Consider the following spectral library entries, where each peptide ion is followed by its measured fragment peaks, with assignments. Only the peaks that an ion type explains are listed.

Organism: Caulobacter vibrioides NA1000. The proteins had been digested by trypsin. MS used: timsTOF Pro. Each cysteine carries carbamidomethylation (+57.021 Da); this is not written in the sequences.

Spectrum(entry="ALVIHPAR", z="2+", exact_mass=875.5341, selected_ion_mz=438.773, data=[(240.64, 134, "y4^2+"), (297.18, 49, "y5^2+"), (326.18, 146, "y3-NH3"), (343.21, 524, "y3"), (350.22, 243, "int. VIH"), (463.24, 122, "y4-NH3"), (480.27, 750, "y4"), (534.33, 75, "b5"), (593.35, 999, "y5"), (692.42, 701, "y6")])
Confidence: very high, 99%

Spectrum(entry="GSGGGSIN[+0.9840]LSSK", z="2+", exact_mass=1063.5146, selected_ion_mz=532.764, data=[(259.10, 218, "b4"), (321.18, 415, "y3"), (434.26, 379, "y4"), (495.74, 114, "y11-NH3^2+"), (549.29, 444, "y5"), (662.37, 424, "y6"), (731.39, 168, "y7-H2O"), (744.34, 94, "b9"), (749.40, 632, "y7"), (788.41, 289, "y8-H2O"), (806.43, 481, "y8"), (863.45, 731, "y9"), (920.46, 999, "y10")])
Confidence: very high, 99%

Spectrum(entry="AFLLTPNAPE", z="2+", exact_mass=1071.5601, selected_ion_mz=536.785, data=[(245.11, 638, "y2"), (316.15, 442, "y3"), (332.19, 999, "b3"), (518.33, 184, "a5"), (527.25, 346, "y5"), (528.32, 204, "b5-H2O"), (546.32, 621, "b5"), (628.29, 295, "y6"), (810.44, 216, "b8-H2O")])
Confidence: very high, 98%

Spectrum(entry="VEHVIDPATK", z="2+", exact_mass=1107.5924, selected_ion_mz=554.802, data=[(248.16, 109, "y2"), (267.11, 111, "int. EH"), (348.17, 55, "b3-H2O"), (366.18, 385, "b3"), (416.25, 547, "y4"), (465.24, 346, "b4"), (531.27, 129, "y5"), (578.33, 61, "b5"), (644.36, 374, "y6"), (693.36, 420, "b6"), (743.43, 341, "y7"), (880.49, 112, "y8"), (1108.59, 999, "precursor")])
Confidence: very high, 99%